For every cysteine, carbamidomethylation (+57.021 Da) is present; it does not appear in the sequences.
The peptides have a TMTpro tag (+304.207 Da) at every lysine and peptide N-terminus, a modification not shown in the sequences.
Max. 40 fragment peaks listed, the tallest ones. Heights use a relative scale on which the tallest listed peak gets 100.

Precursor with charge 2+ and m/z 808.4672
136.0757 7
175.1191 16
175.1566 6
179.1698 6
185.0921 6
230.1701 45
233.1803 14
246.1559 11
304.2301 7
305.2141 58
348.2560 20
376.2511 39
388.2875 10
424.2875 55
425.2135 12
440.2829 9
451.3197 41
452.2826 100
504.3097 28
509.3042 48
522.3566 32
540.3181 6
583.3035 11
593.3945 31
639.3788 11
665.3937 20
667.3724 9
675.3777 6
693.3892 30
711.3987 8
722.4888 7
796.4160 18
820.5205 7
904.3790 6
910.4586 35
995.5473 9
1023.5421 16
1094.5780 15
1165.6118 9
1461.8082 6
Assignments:
* 451.3197 = y1
* 522.3566 = y2
* 593.3945 = y3
* 820.5205 = y5
* 376.2511 = b1
* 504.3097 = b2
* 667.3724 = b3
* 796.4160 = b4
* 910.4586 = b5
* 1023.5421 = b6
* 1094.5780 = b7
* 1165.6118 = b8
* 348.2560 = a1
* 639.3788 = a3
* 995.5473 = a6
* 136.0757 = Imm-Y
* 305.2141 = whole tag
First choice: AQYENIAAK
Certainty: high
Other possibilities: n/a
Precursor mass error: -1.7 ppm
Share of listed intensity explained: 46%
Backbone bonds with an ion: 8 of 8
Precursor neutral mass: 1614.920 Da
Order taken from the database: none

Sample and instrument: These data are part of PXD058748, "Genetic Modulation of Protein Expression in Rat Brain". The sample analysed here came from Rattus norvegicus. The sample: material: whole brain. Proteolytic enzyme: trypsin. Spectra from Orbitrap Fusion, fragmentation method HCD.